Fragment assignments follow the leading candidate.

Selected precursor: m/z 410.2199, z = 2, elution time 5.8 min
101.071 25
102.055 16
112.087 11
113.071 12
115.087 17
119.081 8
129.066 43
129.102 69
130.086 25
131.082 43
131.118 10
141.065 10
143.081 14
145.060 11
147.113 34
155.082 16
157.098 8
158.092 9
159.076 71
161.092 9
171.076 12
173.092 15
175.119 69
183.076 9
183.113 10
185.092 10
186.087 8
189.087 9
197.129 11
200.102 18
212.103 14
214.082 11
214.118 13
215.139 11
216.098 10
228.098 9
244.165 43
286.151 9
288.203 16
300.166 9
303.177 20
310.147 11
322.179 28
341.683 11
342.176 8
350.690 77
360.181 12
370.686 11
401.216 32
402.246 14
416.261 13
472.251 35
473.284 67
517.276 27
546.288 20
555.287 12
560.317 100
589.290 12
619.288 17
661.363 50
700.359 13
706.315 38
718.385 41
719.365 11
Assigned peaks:
175.119 y1
303.177 y3
718.385 y7
173.092 b2
158.092 y1-NH3
286.151 y3-NH3
350.690 y7-H2O^2+
155.082 b2-H2O
401.216 p-H2O^2+
112.087 Imm-R-NH3
Peptide candidates:
- TATKDAGR - tentative
- TAGSSQIR - doubtful
Another sequence also explains some of the peaks.
Measured neutral mass: 818.425 Da

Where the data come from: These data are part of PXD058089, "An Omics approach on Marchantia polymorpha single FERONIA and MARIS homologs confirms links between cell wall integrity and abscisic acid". The biological source of the sample is Marchantia polymorpha. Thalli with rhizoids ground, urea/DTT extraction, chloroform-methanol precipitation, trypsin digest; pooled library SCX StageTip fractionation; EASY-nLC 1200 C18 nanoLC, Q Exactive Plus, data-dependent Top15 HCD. Digest: trypsin. Fragment spectra were generated by HCD and measured on Q Exactive Plus.